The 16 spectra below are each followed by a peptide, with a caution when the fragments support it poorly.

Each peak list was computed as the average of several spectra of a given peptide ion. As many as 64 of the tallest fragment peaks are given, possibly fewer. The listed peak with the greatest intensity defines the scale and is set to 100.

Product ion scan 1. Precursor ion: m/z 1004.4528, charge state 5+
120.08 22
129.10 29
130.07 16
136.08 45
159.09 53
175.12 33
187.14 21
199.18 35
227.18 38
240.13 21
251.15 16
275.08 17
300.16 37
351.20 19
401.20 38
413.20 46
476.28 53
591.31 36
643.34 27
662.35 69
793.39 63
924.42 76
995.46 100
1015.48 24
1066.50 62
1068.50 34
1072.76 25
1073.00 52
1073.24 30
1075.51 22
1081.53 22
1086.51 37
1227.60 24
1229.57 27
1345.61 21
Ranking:
  ADLTGC[+57.0215]NPGWGC[+57.0215]EGAINHQLAAYELTHTVTHN[+0.9840]QGNYAAMMADTISR | 15%
  ADLTGC[+57.0215]NPGWGC[+57.0215]EGAIN[+0.9840]HQLAAYELTHTVTHNQGNYAAMMADTISR | 15%
  ADLTGC[+57.0215]N[+0.9840]PGWGC[+57.0215]EGAINHQLAAYELTHTVTHNQGNYAAMMADTISR | 15%
  ADLTGC[+57.0215]NPGWGC[+57.0215]EGAINHQLAAYELTHTVTHNQGN[+0.9840]YAAMMADTISR | 15%
Ions assigned (top candidate):
136.08	imm(Y)
159.09	imm(W)
175.12	y1
275.08	internal-C[+57.0215]N
300.16	b3
401.20	b4
476.28	y4
591.31	y5
662.35	y6
793.39	y7
924.42	y8
995.46	y9
1066.50	y10
1229.57	y11

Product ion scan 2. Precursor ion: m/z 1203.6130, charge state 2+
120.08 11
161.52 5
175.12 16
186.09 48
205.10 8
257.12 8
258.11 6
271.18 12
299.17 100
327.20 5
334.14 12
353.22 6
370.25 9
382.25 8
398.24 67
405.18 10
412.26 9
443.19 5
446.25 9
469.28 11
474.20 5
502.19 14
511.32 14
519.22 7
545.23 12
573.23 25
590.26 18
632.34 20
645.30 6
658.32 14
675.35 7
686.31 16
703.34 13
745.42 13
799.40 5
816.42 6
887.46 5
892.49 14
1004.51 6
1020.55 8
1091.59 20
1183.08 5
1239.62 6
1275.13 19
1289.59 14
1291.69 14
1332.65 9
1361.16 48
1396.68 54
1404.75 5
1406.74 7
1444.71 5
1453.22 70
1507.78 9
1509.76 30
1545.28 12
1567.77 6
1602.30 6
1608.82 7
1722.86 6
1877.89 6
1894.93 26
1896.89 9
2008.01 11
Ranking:
  ANIVIGDN[+0.9840]TTDSIAQFIYSHLI | 99%
Source protein: Pyridoxal phosphate phosphatase YbhA (ybhA, P21829) | Position in protein: 251-272 | Order not fixed by the main ion series: A1-N2, G6-N8, D11-I13, H20-I22
Ions assigned:
120.08	imm(F)
186.09	b2
271.18	a3
299.17	b3
327.20	internal-NIV
370.25	a4
382.25	y3
398.24	b4
469.28	y4
511.32	b5
632.34	y5
745.42	y6
892.49	y7
1020.55	y8
1091.59	y9
1406.74	y12
1507.78	y13
1608.82	y14
1877.89	y17-H2O

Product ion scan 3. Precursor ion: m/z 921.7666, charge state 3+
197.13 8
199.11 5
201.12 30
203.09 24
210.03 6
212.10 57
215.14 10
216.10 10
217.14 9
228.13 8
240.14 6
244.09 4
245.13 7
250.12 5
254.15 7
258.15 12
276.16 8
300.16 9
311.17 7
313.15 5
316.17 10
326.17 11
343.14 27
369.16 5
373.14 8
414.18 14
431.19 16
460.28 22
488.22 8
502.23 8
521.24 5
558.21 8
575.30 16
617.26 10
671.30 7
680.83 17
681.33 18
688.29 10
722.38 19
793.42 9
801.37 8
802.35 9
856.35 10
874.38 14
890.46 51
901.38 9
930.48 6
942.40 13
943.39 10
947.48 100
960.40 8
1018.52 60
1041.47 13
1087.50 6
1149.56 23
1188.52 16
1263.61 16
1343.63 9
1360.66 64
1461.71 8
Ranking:
  AMIDGEAN[+0.9840]ASVELTPNMAGPAFDALEK | 90%
  AMIDGEANASVELTPN[+0.9840]MAGPAFDALEK | 10%
Order not fixed by the main ion series: A1-M2, N8-L13, A24-L25, E26-K27
Ions assigned (top candidate):
197.13	internal-LT-H2O
199.11	internal-TP
203.09	b2
212.10	internal-PN
215.14	internal-LT
217.14	internal-MI-CO
245.13	internal-MI
258.15	y2-H2O
276.16	y2
300.16	internal-DAL
313.15	internal-TPN
316.17	b3
343.14	internal-PNM
373.14	internal-DGEA
414.18	internal-PNMA
431.19	b4
460.28	y4
488.22	b5
502.23	internal-PAFDA
575.30	y5
617.26	b6
680.83	y13²⁺
681.33	y13²⁺+i
688.29	b7
722.38	y6
793.42	y7
856.35	b9-H2O
890.46	y8
943.39	b10-H2O
947.48	y9
1018.52	y10
1149.56	y11
1263.61	y12
1343.63	y13-NH3
1360.66	y13
1461.71	y14

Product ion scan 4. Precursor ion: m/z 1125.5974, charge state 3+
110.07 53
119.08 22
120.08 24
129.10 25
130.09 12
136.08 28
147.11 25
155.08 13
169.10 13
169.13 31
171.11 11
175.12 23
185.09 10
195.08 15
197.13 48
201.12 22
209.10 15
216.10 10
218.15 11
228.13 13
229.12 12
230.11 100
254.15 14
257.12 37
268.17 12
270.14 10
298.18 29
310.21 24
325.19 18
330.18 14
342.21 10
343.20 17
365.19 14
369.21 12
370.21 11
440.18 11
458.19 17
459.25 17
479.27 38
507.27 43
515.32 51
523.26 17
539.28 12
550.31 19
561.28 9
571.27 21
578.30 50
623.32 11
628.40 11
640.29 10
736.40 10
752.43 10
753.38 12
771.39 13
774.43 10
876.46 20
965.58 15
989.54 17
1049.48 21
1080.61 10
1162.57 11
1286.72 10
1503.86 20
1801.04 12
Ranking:
  AANLHAPVIIAGTPGTFTHAGTEN[+0.9840]LLALVSAM[+15.9949]AK | 90%
Source protein: D-tagatose-1,6-bisphosphate aldolase subunit GatY (gatY, P0C8J6) | Position in protein: 38-71 | Order not fixed by the main ion series: A1-N3, P7-V8, I9-V29, S30-A31
Ions assigned:
110.07	imm(H)
120.08	imm(F)
129.10	y1-H2O
130.09	y1-NH3
147.11	y1
201.12	y2-NH3
218.15	y2
230.11	internal-AGT
257.12	b3
268.17	internal-APV
310.21	internal-PVI
342.21	a4
343.20	internal-IAGT
365.19	y3
370.21	b4
459.25	y5-CH4SO
479.27	a5
507.27	b5
523.26	y5
550.31	a6
561.28	b6-NH3
578.30	b6
774.43	b8

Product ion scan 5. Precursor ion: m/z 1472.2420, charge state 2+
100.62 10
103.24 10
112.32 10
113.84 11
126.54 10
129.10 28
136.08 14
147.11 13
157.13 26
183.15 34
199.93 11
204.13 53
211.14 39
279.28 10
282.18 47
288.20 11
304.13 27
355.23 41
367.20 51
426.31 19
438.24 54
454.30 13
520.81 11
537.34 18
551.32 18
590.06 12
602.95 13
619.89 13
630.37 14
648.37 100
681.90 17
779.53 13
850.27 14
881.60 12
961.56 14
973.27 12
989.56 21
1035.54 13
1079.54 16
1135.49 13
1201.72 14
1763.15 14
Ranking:
  AIIGVM[+15.9949]VESHLVEGNQSLESGEPLAYGK | 90%
Source protein: Phospho-2-dehydro-3-deoxyheptonate aldolase, Phe-sensitive (aroG, P0AB91) | Position in protein: 295-322 | Order not fixed by the main ion series: A1-G4, M6-E22
Ions assigned:
129.10	y1-H2O
136.08	imm(Y)
147.11	y1
157.13	a2
183.15	internal-PL-CO
204.13	y2
211.14	internal-PL
282.18	internal-PLA
304.13	internal-GVM[+15.9949]
355.23	b4
367.20	y3
426.31	a5
438.24	y4
454.30	b5
537.34	b6-CH4SO
551.32	y5
648.37	y6
1035.54	b10-H2O

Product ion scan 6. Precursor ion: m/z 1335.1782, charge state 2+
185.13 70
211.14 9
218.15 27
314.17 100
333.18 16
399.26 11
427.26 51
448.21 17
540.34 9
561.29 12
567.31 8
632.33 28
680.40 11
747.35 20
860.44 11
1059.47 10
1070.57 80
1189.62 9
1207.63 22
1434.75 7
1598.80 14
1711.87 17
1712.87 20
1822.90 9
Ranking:
  AIELLGTMQGGYN[+0.9840]IHPLIDALDDAK | 98%
Source protein: Aconitate hydratase B (acnB, P36683) | Position in protein: 86-110 | Order not fixed by the main ion series: A1-I2, G6-G11, Y12-I14, P16-L17, A24-K25
Ions assigned:
185.13	b2
211.14	internal-PL
218.15	y2
314.17	b3
333.18	y3
399.26	a4
427.26	b4
448.21	y4
540.34	b5
561.29	y5
632.33	y6
680.40	b7-H2O
747.35	y7
860.44	y8
1070.57	y10
1189.62	y11-H2O
1207.63	y11
1598.80	y14
1822.90	y17-H2O

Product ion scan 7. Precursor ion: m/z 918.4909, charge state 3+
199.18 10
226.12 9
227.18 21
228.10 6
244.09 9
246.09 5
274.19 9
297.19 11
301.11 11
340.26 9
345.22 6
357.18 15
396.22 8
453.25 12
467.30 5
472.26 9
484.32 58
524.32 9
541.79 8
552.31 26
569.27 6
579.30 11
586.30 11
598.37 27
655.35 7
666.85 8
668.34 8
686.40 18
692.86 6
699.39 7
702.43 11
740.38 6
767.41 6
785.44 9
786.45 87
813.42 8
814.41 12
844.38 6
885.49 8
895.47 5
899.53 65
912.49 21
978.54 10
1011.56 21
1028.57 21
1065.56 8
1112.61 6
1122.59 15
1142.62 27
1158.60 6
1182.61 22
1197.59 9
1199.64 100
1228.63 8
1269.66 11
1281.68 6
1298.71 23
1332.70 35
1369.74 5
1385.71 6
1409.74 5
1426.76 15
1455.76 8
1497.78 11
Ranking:
  AGVPAGVFNVVTGSAGAVGNELTSNPLVR | 99%
Source protein: Succinate-semialdehyde dehydrogenase [NADP(+)] GabD (gabD, P25526) | Position in protein: 199-227 | Order not fixed by the main ion series: A1-A5, G13-A15, T23-S24, P26-L27, V28-R29
Ions assigned:
226.12	internal-PAG
244.09	internal-NE
274.19	y2
301.11	internal-GNE
357.18	internal-NEL
396.22	b5
453.25	b6
467.30	y4-NH3
472.26	internal-PAGVF
484.32	y4
524.32	a7
552.31	b7
586.30	internal-PAGVFN
598.37	y5
699.39	b8
785.44	a9
786.45	y7
813.42	b9
895.47	b10-NH3
899.53	y8
912.49	b10
1011.56	b11
1028.57	y9
1112.61	b12
1142.62	y10
1182.61	y11-NH3
1199.64	y11
1281.68	y12-NH3
1298.71	y12
1369.74	y13
1409.74	y14-NH3
1426.76	y14
1455.76	b17

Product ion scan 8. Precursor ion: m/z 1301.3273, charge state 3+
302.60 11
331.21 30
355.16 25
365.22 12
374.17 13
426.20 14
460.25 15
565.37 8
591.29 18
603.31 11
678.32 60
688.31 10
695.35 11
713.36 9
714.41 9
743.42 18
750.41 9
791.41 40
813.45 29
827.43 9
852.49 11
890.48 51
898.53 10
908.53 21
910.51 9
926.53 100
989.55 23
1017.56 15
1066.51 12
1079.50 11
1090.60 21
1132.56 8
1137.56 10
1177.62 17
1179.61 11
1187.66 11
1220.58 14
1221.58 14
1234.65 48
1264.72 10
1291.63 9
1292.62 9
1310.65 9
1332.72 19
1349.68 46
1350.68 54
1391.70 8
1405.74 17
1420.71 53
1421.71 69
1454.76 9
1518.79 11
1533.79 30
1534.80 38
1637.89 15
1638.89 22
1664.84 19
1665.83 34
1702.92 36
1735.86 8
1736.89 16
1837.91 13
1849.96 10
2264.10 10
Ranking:
  ALPTYGPLLPAAVTSANP[+15.9949]QQATAM[+15.9949]LADGSTVALSMEGVR | 85%
Source protein: Penicillin-binding protein 1A (mrcA, P02918) | Position in protein: 342-380 | Order not fixed by the main ion series: A1-G6, P7-L8, P10-V13, T14-N17, P18-A32, G37-R39
Ions assigned:
331.21	y3
365.22	b4-H2O
374.17	internal-TSAN
460.25	y4
591.29	y5
603.31	b6
678.32	y6
791.41	y7
813.45	b8
898.53	a9
908.53	b9-H2O
926.53	b9
1132.56	y11-NH3
1264.72	b13
1637.89	b17
1638.89	b17+i

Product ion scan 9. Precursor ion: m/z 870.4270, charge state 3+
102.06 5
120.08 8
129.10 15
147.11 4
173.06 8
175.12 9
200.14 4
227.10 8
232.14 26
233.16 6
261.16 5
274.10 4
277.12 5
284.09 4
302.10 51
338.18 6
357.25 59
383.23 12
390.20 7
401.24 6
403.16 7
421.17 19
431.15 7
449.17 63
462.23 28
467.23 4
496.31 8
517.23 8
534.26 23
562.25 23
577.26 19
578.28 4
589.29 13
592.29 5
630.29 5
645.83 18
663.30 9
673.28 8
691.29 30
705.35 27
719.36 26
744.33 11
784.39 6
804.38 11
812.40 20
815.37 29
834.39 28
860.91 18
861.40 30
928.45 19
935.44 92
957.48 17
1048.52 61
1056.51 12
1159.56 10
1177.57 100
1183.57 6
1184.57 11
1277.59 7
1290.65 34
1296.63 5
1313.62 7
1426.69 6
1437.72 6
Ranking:
  AKPIM[+15.9949]SQANPELEQQIANYEYR | 99%
Source protein: Putative polysaccharide export protein GfcE (gfcE, P0A932) | Position in protein: 65-86 | Order not fixed by the main ion series: A1-K2, P3-N9, P10-E11
Ions assigned:
102.06	imm(E)
175.12	y1
200.14	b2
338.18	y2
467.23	y3
592.29	b11²⁺
630.29	y4
744.33	y5
815.37	y6
928.45	y7
957.48	b9
1056.51	y8
1183.57	b11
1184.57	y9
1313.62	y10
1426.69	y11

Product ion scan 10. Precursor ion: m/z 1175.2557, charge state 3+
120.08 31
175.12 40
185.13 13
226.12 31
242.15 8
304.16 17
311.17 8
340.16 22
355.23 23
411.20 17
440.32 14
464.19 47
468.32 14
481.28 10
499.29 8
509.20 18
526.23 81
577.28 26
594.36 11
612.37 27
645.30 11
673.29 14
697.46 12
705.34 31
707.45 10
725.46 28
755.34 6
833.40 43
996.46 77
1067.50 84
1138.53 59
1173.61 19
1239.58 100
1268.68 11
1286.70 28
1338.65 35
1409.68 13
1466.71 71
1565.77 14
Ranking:
  ALLGLSGIFADDLPQNADFVGAVTAAYQQLC[+57.0215]ER | 99%
Source protein: D-mannonate oxidoreductase (uxuB, P39160) | Position in protein: 445-477 | Order not fixed by the main ion series: A1-L2, L3-G4, S6-G7, F9-D12, P14-F19
Ions assigned:
120.08	imm(F)
175.12	y1
185.13	b2
226.12	internal-PQ
242.15	internal-QL
304.16	y2
340.16	internal-PQN
355.23	b4
411.20	internal-PQNA
440.32	a5
464.19	y3
468.32	b5
526.23	internal-PQNAD
577.28	y4
594.36	b7-H2O
612.37	b7
673.29	internal-PQNADF
697.46	a8
705.34	y5
707.45	b8-H2O
725.46	b8
833.40	y6
996.46	y7
1067.50	y8
1138.53	y9
1173.61	b12
1239.58	y10
1268.68	b13-H2O
1286.70	b13
1338.65	y11
1409.68	y12
1466.71	y13
1565.77	y14

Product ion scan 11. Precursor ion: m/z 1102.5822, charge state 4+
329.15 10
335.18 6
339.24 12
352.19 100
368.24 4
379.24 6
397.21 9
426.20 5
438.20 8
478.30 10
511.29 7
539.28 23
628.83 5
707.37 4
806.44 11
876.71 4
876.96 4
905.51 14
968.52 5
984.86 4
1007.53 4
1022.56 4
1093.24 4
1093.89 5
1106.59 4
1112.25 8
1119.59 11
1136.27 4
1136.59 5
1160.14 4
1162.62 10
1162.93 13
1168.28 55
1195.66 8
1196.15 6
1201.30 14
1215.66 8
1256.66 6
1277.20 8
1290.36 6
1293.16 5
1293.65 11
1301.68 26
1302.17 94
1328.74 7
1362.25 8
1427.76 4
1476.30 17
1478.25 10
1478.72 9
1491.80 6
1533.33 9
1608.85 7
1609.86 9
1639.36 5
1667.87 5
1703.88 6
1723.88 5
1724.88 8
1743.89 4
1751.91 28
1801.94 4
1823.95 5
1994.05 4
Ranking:
  AAGEPLPAVVPAGPDNPMGLYALYIGRLYAIHGTNANFGIGLR | 90%
Source protein: Probable L,D-transpeptidase YbiS (ybiS, P0AAX8) | Position in protein: 163-205 | Order not fixed by the main ion series: A1-E4, P7-A8, P11-A12, P14-D15, G19-L20, L23-I31, G33-R43
Ions assigned:
329.15	b4
379.24	internal-PLPA
397.21	internal-GEPL
426.20	b5
438.20	internal-PAGPD
478.30	internal-PLPAV
511.29	a6
539.28	b6
628.83	y12²⁺
707.37	b8
806.44	b9
905.51	b10
1022.56	y28³⁺
1093.24	y30³⁺
1112.25	y31³⁺
1119.59	y11
1160.14	y21²⁺
1168.28	y33³⁺
1195.66	y22²⁺
1196.15	y22²⁺+i
1201.30	y34³⁺
1256.66	y12
1277.20	y23²⁺
1290.36	y37³⁺
1362.25	y25²⁺
1427.76	y26²⁺
1476.30	y27²⁺
1533.33	y28²⁺
1639.36	y30²⁺
1667.87	y31²⁺
1751.91	y33²⁺

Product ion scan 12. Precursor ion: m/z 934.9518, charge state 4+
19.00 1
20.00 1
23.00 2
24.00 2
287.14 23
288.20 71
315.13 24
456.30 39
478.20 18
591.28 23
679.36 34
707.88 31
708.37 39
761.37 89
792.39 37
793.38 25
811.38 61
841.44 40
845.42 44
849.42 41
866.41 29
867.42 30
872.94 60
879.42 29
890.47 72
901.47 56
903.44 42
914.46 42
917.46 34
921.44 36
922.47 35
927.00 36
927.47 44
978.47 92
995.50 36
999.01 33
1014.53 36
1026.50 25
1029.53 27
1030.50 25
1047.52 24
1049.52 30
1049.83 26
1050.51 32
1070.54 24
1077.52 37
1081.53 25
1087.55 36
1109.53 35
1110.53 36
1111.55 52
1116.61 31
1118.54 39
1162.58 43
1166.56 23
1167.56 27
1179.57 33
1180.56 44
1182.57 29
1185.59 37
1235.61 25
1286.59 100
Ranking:
  ADGAYLYDVDGKAYIDYVGSWGPM[+15.9949]VLGHNHPAIR | 90%
Source protein: Glutamate-1-semialdehyde 2,1-aminomutase (hemL, P23893) | Position in protein: 39-72 | Order not fixed by the main ion series: A1-A4, Y7-G11, K12-Y17, G19-W21, P23-V25, G27-H30, P31-A32, I33-R34
Ions assigned:
287.14	a4
288.20	y2
315.13	b4
456.30	y4
478.20	b5
591.28	b6
679.36	y12²⁺
707.88	y13²⁺
708.37	y13²⁺+i
792.39	y14-NH3²⁺
866.41	y23³⁺
872.94	y16²⁺
890.47	y17-CH4SO²⁺
901.47	y8
922.47	y17²⁺
995.50	y18-NH3²⁺
1014.53	y9
1049.52	y28³⁺
1109.53	y20-NH3²⁺

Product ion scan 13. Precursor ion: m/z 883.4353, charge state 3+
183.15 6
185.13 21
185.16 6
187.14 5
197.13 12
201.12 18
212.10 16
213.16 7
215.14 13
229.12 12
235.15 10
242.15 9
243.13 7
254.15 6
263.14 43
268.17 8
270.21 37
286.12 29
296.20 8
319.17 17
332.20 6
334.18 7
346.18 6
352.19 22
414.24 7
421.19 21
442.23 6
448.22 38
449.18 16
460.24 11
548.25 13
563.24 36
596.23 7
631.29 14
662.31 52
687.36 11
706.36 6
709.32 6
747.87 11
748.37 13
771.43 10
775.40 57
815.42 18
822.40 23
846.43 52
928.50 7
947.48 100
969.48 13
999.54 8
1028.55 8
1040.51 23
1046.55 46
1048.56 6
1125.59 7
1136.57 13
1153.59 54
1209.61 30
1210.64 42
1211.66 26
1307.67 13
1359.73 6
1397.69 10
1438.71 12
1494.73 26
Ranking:
  AIFPN[+0.9840]PN[+0.9840]GDLLPGMYVTALVDEGSR | 99%
Source protein: Multidrug resistance protein MdtE (mdtE, P37636) | Position in protein: 274-298 | Order not fixed by the main ion series: A1-I2, P4-L11, P12-M14, G23-R25
Ions assigned:
185.13	b2
185.16	internal-LV-CO
201.12	internal-VT
213.16	internal-LV
229.12	internal-DL
235.15	internal-YV-CO
263.14	internal-YV
268.17	internal-LPG
286.12	internal-PGM
319.17	y3
332.20	b3
448.22	y4
449.18	internal-PGMY
548.25	internal-PGMYV
563.24	y5
662.31	y6
747.87	y14²⁺
748.37	y14²⁺+i
775.40	y7
846.43	y8
947.48	y9
1046.55	y10
1136.57	b11-H2O
1209.61	y11
1494.73	y14

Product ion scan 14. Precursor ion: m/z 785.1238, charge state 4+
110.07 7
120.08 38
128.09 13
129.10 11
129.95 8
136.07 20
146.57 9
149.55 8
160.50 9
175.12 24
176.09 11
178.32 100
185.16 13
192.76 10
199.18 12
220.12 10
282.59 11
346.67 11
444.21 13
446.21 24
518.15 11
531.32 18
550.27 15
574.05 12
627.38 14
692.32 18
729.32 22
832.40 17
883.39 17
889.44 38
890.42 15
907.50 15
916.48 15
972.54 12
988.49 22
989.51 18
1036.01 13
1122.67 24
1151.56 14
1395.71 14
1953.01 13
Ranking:
  ANIM[+15.9949]PGEPGFAADDSVGVLEYVNDEGVTVR | 90%
Source protein: Uncharacterized oxidoreductase YhhX (yhhX, P46853) | Position in protein: 259-288 | Order not fixed by the main ion series: A1-M4, P5-E7, P8-G9, F10-E20, N23-E25, G26-V29
Ions assigned:
120.08	imm(F)
136.07	imm(Y)
175.12	y1
446.21	b4
531.32	y5
729.32	b7
883.39	b9
889.44	y8
988.49	y9
1151.56	y10

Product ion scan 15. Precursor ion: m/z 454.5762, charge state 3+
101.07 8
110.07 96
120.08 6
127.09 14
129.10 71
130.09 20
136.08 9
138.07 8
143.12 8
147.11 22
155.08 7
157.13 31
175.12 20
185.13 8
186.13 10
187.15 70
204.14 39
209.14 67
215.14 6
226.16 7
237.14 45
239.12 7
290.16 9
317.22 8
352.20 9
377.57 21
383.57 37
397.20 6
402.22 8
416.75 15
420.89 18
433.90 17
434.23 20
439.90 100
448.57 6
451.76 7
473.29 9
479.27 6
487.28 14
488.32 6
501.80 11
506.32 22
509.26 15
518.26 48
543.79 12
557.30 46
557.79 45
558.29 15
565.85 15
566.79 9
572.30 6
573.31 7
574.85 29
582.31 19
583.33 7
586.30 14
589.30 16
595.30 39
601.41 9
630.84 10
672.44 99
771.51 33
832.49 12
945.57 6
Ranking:
  ALGM[+15.9949]AVVAMGGGRR | 90%
Source protein: Thymidine phosphorylase (deoA, P07650) | Position in protein: 358-371 | Order not fixed by the main ion series: A1-L2, G3-M4, V7-R13
Ions assigned:
157.13	a2
175.12	y1
185.13	b2
402.22	y8²⁺
448.57	precursor-H2O³⁺
451.76	y9²⁺
487.28	y10²⁺
557.30	y12-CH4SO²⁺
589.30	y12²⁺

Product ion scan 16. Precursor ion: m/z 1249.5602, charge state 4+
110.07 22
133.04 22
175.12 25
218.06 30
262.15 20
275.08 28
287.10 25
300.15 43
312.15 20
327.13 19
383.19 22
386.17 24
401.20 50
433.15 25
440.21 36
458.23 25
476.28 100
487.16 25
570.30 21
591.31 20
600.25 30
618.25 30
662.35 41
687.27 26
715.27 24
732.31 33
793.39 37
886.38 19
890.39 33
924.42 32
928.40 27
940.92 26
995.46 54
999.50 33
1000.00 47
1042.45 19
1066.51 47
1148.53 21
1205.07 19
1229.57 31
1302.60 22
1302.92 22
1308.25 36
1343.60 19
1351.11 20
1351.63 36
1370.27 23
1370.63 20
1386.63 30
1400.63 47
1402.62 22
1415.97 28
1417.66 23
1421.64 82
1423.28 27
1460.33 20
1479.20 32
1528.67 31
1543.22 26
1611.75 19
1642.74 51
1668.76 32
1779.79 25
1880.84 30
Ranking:
  ADLTGC[+57.0215]NPGWGC[+57.0215]EGAIN[+0.9840]HQLAAYELTNTVTHNQGNYAAMMADTISR | 85%
  ADLTGC[+57.0215]NPGWGC[+57.0215]EGAINHQLAAYELTN[+0.9840]TVTHNQGNYAAMMADTISR | 10%
Source protein: Glycine betaine/proline betaine-binding periplasmic protein (proX, P0AFM2) | Position in protein: 152-197 | Order not fixed by the main ion series: A1-L3, P8-G9, W10-I16, N17-A21, Y23-E24, T26-V29, T43-I44
Ions assigned (top candidate):
110.07	imm(H)
133.04	imm(C(cam))
175.12	y1
218.06	internal-GC[+57.0215]
262.15	y2
275.08	internal-C[+57.0215]N
300.15	b3
383.19	b4-H2O
401.20	b4
433.15	internal-TGC[+57.0215]N
440.21	b5-H2O
458.23	b5
476.28	y4
591.31	y5
600.25	b6-H2O
618.25	b6
662.35	y6
715.27	b7-NH3
732.31	b7
793.39	y7
886.38	b9
890.39	y16²⁺
924.42	y8
940.92	y17²⁺
995.46	y9
1066.51	y10
1148.53	y21²⁺
1205.07	y22²⁺
1229.57	y11
1343.60	y12
1351.11	y24²⁺
1351.63	y24²⁺+i
1370.63	y37³⁺
1386.63	y25²⁺
1400.63	y13
1528.67	y14
1642.74	y15
1668.76	y30²⁺
1779.79	y16
1880.84	y17

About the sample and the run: organism=Escherichia coli. Fragmented using HCD.